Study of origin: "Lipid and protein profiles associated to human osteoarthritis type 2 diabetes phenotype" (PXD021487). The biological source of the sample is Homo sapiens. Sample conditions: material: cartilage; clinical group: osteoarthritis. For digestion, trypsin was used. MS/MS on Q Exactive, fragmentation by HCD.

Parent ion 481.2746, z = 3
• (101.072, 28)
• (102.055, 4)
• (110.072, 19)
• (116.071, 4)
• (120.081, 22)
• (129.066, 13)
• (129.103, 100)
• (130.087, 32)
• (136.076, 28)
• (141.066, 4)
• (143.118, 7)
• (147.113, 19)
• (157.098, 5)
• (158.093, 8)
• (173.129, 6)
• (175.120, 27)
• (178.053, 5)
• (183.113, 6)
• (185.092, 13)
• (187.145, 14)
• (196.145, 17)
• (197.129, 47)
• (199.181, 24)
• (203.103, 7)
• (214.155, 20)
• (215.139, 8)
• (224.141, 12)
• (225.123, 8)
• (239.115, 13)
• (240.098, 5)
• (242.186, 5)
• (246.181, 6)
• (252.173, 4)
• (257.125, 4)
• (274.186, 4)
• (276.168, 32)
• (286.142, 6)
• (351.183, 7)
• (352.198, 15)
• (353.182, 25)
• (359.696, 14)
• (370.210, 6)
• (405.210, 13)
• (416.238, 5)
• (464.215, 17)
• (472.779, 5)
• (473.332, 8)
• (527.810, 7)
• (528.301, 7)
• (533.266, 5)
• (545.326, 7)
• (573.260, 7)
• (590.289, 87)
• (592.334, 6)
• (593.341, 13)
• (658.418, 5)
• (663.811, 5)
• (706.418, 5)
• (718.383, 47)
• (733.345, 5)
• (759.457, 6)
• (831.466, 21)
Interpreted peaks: 101.072 [a1], 102.055 [immonium E], 158.093 [y1-NH3], 175.120 [y1], 214.155 [a2], 224.141 [b2-H2O], 225.123 [b2-NH3], 242.186 [LK internal], 257.125 [QQ internal], 276.168 [y2], 351.183 [y6-NH3++], 352.198 [b3-H2O], 353.182 [b3-NH3], 359.696 [y6++], 370.210 [b3], 405.210 [y3], 416.238 [y7++], 472.779 [y8++], 527.810 [y9-H2O++], 528.301 [y9-NH3++], 533.266 [y4], 573.260 [y5-NH3], 590.289 [y5], 592.334 [y10-NH3++], 593.341 [b5-H2O], 706.418 [b6-H2O], 718.383 [y6], 831.466 [y7]
Best candidate: QLQQLLKGQETR
Reliability: near certain
Chemical formula: C61H108N20O20
Explained intensity: 47%
Cleavages seen: 9 of 11
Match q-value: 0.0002
Source protein: Fibulin-7 (FBLN7, Q53RD9)
Protein's organism: Homo sapiens